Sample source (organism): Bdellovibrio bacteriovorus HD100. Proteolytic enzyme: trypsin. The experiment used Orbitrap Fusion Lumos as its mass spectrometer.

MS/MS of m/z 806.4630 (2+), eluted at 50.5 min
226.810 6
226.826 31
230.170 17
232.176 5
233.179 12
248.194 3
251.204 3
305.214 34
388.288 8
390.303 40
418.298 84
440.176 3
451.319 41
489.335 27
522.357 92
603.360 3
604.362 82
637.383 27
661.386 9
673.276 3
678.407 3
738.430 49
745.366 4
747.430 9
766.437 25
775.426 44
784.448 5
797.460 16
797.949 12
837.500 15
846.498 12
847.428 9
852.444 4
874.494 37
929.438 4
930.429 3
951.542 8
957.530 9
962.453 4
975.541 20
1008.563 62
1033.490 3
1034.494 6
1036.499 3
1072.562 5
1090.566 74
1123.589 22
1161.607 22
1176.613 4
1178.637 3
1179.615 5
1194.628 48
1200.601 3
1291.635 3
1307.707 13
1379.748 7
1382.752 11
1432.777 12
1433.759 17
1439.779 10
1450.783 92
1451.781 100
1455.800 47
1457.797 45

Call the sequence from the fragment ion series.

The precursor has m/z 806.4630 and charge 2+, which gives a neutral mass of 1610.911 Da.

For the y series, read from the C-terminus and start from water plus a proton (19.018):
y1 451.319: +432.301 = K(+304.21)
y2 522.357: +71.038 = A
y3 637.383: +115.026 = D
y4 738.430: +101.047 = T
y5 837.500: +99.070 = V
y6 951.542: +114.042 = N
y7 1008.563: +57.021 = G
y8 1123.589: +115.026 = D
y9 1194.628: +71.039 = A
Delta mass, final y ion to intact peptide (MH+): 417.29 = L/I with the terminal +304.21

From a start of one proton (1.007), the b ions read from the N-terminal end:
b1 418.298: +417.291 = L/I with the terminal +304.21
b2 489.335: +71.037 = A
b3 604.362: +115.027 = D
b4 661.386: +57.024 = G
b5 775.426: +114.040 = N
b6 874.494: +99.068 = V
b7 975.541: +101.047 = T
b8 1090.566: +115.025 = D
b9 1161.607: +71.041 = A
From the last b ion to the whole peptide (MH+ - H2O): 432.30 = K(+304.21)

With a calculated mass of 1610.912 Da, (tmtpro)-IADGNVTDAK(tmtpro) is the matched peptide. Caveat: nothing in these steps tells L from I.

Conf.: 99%
Marked peaks: y2 (522.357) | b1 (418.298) | b3 (604.362) | b8 (1090.566) | y7 (1008.563) | y4 (738.430) | y9 (1194.628) | b5 (775.426) | y1 (451.319) | a1 (390.303) | b6 (874.494) | cleaved tag (305.214) | b2 (489.335) | y3 (637.383) | b9 (1161.607) | y8 (1123.589) | b7 (975.541) | precursor-18^2 (797.460) | y5 (837.500) | precursor-17^2 (797.949) | a6 (846.498) | b7-18 (957.530) | b4 (661.386) | a5 (747.430) | y6 (951.542) | b8-18 (1072.562) | y9-18 (1176.613)